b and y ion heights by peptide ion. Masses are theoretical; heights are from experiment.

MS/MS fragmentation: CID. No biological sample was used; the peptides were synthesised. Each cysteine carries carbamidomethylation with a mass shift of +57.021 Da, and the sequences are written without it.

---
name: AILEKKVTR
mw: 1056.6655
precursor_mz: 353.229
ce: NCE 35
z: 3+
mzs: [175.119,185.128,188.121,252.169,276.167,278.179,298.213,316.216,342.226,375.235,380.737,391.760,427.255,437.279,442.284,493.821,503.330,555.350,631.425,683.445,760.468]
intensities: [1,8,1,1,1,1,1,16,1,2,3,1,2,100,1,7,1,1,1,1,1]
ann: ["y1","b2","y3^2","y4^2","y2","b5^2","b3","y5^2","b6^2","y3","y6^2","b7^2","b4","y7^2","b8^2","y8^2","y4","b5","y5","b6","y6"]

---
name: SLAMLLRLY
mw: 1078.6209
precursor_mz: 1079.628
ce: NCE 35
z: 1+
mzs: [403.201,451.266,516.285,564.350,629.369,677.434,785.470,808.475,879.512,898.554,992.596]
intensities: [5,4,10,3,6,6,100,5,6,47,3]
ann: ["b4","y3","b5","y4","b6","y5","b7","y6","y7","b8","y8"]

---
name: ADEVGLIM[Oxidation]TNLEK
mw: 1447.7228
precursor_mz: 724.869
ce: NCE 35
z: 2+
mzs: [276.155,316.114,376.186,389.239,415.182,432.728,472.204,489.270,503.282,517.781,567.315,585.288,604.330,631.837,689.350,698.372,751.365,845.407,864.450,946.455,977.534,1034.555,1060.498,1133.623,1173.582,1262.666,1302.625,1377.693]
intensities: [4,13,1,5,16,1,4,1,15,1,23,25,21,10,1,30,55,11,74,11,20,100,5,12,12,1,11,1]
ann: ["y2","b3","y6^2","y3","b4","y7^2","b5","y8^2","y4","y9^2","y10^2","b6","y5","y11^2","y12^2","b7","y6","b8","y7","b9","y8","y9","b10","y10","b11","y11","b12","y12"]